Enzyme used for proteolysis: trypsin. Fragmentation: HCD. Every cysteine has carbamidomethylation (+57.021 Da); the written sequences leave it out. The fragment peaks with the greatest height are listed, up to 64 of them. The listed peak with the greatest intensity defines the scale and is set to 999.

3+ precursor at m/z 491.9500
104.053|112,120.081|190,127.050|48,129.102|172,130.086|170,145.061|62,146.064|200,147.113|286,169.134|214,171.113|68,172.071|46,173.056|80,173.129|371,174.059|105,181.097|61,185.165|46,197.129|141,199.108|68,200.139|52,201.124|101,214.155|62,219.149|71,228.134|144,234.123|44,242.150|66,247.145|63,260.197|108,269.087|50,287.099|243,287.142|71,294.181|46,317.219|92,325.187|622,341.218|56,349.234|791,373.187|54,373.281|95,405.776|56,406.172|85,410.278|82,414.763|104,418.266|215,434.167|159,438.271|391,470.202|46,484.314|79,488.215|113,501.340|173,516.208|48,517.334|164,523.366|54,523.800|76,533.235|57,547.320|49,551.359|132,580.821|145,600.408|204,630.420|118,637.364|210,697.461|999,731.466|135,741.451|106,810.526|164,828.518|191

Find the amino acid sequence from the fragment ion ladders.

Precursor neutral mass is 1472.828 Da (m/z 491.9500, charge state 3+).

y ladder, starting at 19.018 for water plus a proton, read from the C-terminus:
y1 147.113: +128.095 = K
y2 260.197: +113.084 = L/I
y3 317.219: +57.022 = G
y4 418.266: +101.047 = T
y5 517.334: +99.068 = V
y6 630.420: +113.086 = L/I
y7 731.466: +101.046 = T
y8 828.518: +97.052 = P
From the end of the y ladder to the whole peptide (MH+): 645.32 = an unassigned stretch

The b series is read from the N-terminus and starts from a proton (1.007):
b2 173.056: +172.049 = a gap (could be D + G, in either order)
b3 287.099: +114.043 = N
b4 434.167: +147.068 = F
b5 533.235: +99.068 = V

b 533.235 plus y 828.518 differs from the neutral mass plus two protons by 113.09 = L/I

These steps get as far as {172.049}NFVLPTLVTGLK, leaving the gaps open. Each L may be isoleucine.

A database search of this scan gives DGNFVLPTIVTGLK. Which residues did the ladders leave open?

DG accounts for the 172.049 gap (calc. 172.048).
The whole peptide comes to 1472.824 Da, against 1472.828 measured.

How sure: secure
What each peak is:
147.113,y1
287.099,b3
418.266,y4
828.518,y8
120.081,F immonium
129.102,y1-H2O
130.086,y1-NH3
517.334,y5
434.167,b4
731.466,y7
630.420,y6
260.197,y2
414.763,y8²⁺
201.124,y4-NH3²⁺
317.219,y3
406.172,a4
173.056,b2
145.061,a2
533.235,b5
269.087,b3-H2O
516.208,b5-NH3